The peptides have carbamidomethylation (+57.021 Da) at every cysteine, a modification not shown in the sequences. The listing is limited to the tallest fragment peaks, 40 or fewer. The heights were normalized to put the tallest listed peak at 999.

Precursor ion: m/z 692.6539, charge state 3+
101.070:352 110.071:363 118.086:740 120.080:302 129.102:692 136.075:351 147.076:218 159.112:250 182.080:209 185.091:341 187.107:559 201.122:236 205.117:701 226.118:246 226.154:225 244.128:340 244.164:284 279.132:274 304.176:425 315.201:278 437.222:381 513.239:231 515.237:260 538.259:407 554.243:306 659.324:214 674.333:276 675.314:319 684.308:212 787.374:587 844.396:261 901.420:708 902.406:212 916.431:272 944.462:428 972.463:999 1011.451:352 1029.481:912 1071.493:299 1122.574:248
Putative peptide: RFPSGNQGGAGPSQGSGGGTGGSV
Certainty: 0.90
PTMs: none; Molecular formula: C83H130N30O33; Monoisotopic mass: 2074.9417 Da; Mass error: -0.9 ppm; Cleavages seen: 10 of 23; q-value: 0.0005; Measured neutral mass: 2074.940 Da; Order not fixed by the main ion series: R1-F2, S4-N6, P12-G22
Peak assignments: y1 = 118.086; y2 = 205.117; b2 = 304.176; b3 2+ = 201.122; b6 = 659.324; b7 = 787.374; b8 = 844.396; b9 = 901.420; b10 = 972.463; b11 = 1029.481; b11 2+ = 515.237; y2-H2O = 187.107; y3-H2O = 244.128; a10 = 944.462; PS internal = 185.091; AGP internal = 226.118; imm Q = 101.070; imm F = 120.080

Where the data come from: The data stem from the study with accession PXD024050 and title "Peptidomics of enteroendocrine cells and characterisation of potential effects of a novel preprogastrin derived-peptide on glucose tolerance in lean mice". Sample: Mus musculus. The spectra come from peptides that were not subjected to protease digestion. These spectra were measured on Q Exactive.